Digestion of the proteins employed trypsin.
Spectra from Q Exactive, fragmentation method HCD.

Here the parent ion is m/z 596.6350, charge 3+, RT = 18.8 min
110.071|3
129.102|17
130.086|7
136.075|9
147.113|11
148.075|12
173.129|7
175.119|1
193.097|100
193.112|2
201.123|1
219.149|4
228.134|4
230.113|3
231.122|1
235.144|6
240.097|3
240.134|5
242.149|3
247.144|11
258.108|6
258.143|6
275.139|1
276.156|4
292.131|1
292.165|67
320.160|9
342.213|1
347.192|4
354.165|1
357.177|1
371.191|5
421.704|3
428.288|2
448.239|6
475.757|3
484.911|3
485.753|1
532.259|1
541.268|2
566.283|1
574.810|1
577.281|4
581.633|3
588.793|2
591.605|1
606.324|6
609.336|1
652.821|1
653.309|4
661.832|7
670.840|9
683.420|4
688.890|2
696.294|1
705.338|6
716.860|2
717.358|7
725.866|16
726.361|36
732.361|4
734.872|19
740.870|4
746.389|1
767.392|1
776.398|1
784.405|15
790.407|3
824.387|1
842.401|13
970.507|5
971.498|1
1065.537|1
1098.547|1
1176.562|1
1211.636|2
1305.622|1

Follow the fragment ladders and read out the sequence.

Neutral precursor mass: 1786.883 Da, from m/z 596.6350 at charge 3+.

y ions, from the C-terminus, starting at water plus a proton (19.018):
y1 147.113: +128.095 = K
y2 276.156: +129.043 = E
y3 347.192: +71.036 = A
y4 448.239: +101.047 = T
y5 577.281: +129.042 = E
y6 705.338: +128.057 = Q
y7 842.401: +137.063 = H
y8 970.507: +128.106 = K
y9 1098.547: +128.040 = Q
From the final y ion to the full peptide (MH+): 689.34 = an open gap

b series, N-terminal end first, starting from the mass of a proton (1.007):
b2 320.160: +319.153 = a gap that may be R + Y (this step gives no order)
b? 1211.636: +891.476 = an open gap

From b 320.160, y 1098.547 and the neutral mass: 370.19 = an open gap

Putting the steps together: [gap 319.153][gap 370.19]QKHQETAEK. This is not a full sequence.

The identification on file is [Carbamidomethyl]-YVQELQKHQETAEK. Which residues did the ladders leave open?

Gap 319.153 -> [Carbamidomethyl]-YV (319.153)
Gap 370.19 -> QEL (370.185)
Calculated mass 1786.885 Da; observed 1786.883 Da.

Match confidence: probable, 85%
Annotated peaks:
immonium H 110.071
y1-H2O 129.102
y1-NH3 130.086
immonium Y 136.075
y1 147.113
a1 193.097
internal VQ 228.134
internal QE-CO 230.113
internal QE-H2O 240.097
internal LQ 242.149
internal QE 258.108
y2-H2O 258.143
y2 276.156
a2 292.165
b2 320.160
y3 347.192
internal VQE 357.177
internal QEL 371.191
y7++ 421.704
y4 448.239
y8++ 485.753
y9-NH3++ 541.268
y5 577.281
y10++ 606.324
b10-H2O++ 661.832
b10++ 670.840
y6 705.338
y12-H2O++ 725.866
y12-NH3++ 726.361
y12++ 734.872
y13++ 784.405
y7-H2O 824.387
y7 842.401
y8 970.507
b8-H2O 1065.537
y9 1098.547
b9 1211.636